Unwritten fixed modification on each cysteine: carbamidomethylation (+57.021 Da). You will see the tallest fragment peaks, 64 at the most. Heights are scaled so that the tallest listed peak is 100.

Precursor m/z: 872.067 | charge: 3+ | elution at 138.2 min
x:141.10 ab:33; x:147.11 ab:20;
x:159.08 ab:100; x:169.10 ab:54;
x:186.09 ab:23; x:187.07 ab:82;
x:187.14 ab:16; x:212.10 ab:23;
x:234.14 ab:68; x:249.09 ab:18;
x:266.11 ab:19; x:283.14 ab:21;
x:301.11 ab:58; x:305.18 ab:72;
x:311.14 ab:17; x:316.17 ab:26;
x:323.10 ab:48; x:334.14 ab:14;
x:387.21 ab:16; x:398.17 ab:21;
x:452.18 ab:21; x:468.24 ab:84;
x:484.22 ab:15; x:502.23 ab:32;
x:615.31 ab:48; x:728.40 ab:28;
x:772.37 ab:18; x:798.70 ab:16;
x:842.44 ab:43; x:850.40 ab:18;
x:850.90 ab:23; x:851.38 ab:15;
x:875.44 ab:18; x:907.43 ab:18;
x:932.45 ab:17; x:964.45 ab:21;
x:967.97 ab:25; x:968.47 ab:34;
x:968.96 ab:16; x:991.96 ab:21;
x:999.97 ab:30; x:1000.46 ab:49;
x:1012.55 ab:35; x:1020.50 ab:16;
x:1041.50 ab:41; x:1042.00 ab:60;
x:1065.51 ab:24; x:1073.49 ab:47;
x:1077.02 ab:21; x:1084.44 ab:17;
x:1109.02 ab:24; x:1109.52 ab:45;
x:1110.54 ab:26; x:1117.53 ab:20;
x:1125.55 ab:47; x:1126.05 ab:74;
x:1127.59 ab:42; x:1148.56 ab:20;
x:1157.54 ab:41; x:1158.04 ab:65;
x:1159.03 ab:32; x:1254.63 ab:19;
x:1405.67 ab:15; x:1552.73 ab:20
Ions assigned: 147.11 y1 +K; 234.14 y2 +S; 305.18 y3 +A; 468.24 y4 +Y; 615.31 y5 +F; 728.40 y6 +L; 842.44 y7 +N; 1012.55 y9 +GL; 1405.67 y12 +E(na)QN; 1552.73 y13 +F; 850.40 y14^2 +M(ox); 964.45 y16^2 +DL; 999.97 y17^2 +A; 1073.49 y18^2 +F; 1109.02 y19^2 +A; 1157.54 y20^2 +P; 187.07 b2 +DA; 301.11 b3 +N; 398.17 b4 +P; 932.45 y16-CH4SO^2; 1041.50 y18-CH4SO^2; 1077.02 y19-CH4SO^2; 452.18 b5-NH3; 159.08 a2; 141.10 internal PA-CO; 169.10 internal PA; 186.09 internal AN; 212.10 internal NP; 283.14 internal ANP; 311.14 internal FY; 316.17 internal PAF; 334.14 internal FAD; 387.21 internal PAFA; 502.23 internal PAFAD; 850.90 y14^2+i; 1000.46 y17^2+i; 1042.00 y18-CH4SO^2+i; 1109.52 y19^2+i; 1158.04 y20^2+i
Sequence: DANPAFADLM(ox)FEQNGLNLFYASK, carrying a sodium ion in place of a proton (+21.982 Da) at an undetermined site (confidence 0.90)

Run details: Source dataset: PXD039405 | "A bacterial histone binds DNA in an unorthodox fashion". Digestion of the proteins employed trypsin. Spectra were acquired by HCD fragmentation.